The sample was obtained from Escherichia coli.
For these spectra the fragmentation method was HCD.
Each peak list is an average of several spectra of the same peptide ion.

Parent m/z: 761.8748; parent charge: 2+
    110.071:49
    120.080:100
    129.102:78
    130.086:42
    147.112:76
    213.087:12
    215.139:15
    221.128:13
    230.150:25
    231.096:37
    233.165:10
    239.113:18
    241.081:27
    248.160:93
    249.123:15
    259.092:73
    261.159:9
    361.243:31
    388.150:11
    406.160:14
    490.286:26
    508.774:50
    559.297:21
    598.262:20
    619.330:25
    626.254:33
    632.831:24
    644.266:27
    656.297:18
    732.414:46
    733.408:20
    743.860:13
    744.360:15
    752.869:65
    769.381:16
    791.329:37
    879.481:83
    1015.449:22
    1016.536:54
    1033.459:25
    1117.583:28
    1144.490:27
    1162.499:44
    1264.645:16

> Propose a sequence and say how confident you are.
EEFTHFLEELTK
ID confidence: near certain
Not ruled out: none in contention

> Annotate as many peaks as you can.
y1 147.112 | y2 248.160 | y3 361.243 | y4 490.286 | y5 619.330 | y6 732.414 | y7 879.481 | y8 1016.536 | y8++ 508.774 | y9 1117.583 | y9++ 559.297 | y10 1264.645 | y10++ 632.831 | b2 259.092 | b3 406.160 | b5 644.266 | b6 791.329 | b8 1033.459 | b9 1162.499 | y1-H2O 129.102 | y1-NH3 130.086 | y2-H2O 230.150 | b2-H2O 241.081 | b3-H2O 388.150 | b5-H2O 626.254 | b8-H2O 1015.449 | b9-H2O 1144.490 | a2 231.096 | precursor-H2O++ 752.869 | LT internal 215.139 | FT-CO internal 221.128 | FL-CO internal 233.165 | TH internal 239.113 | FT internal 249.123 | FL internal 261.159 | imm(H) 110.071 | imm(F) 120.080 | y6 13C 733.408

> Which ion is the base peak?
It is imm(F) at m/z 120.080: the immonium ion of phenylalanine.